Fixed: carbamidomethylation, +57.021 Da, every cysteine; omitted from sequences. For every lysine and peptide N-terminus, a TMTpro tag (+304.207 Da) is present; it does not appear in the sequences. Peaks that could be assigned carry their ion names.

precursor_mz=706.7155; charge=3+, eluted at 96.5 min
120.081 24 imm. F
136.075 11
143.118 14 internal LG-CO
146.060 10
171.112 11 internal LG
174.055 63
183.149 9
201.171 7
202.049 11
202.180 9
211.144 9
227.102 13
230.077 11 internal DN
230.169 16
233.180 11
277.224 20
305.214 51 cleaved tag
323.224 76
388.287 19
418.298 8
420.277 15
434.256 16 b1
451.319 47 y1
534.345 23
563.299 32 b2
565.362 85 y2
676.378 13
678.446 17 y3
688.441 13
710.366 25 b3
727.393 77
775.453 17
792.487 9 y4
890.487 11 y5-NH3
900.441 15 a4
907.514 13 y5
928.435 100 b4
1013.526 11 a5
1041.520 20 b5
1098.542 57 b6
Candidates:
#1 EEFW(diox)LGLDNLNK (90%)
Modifications: dioxidation on W4
Elemental formula: C84[13C]14H150N18[15N]4O29
Monoisotopic mass: 2117.1290 Da
Explained intensity: 56%
Bonds covered: 11 of 11
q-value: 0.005
Protein's organism: Homo sapiens
Neutral mass: 2117.125 Da
Order taken from the database: none

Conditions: The sample was obtained from Homo sapiens. Digestion was done with trypsin. Acquisition details: instrument Orbitrap Exploris 480, fragmentation HCD.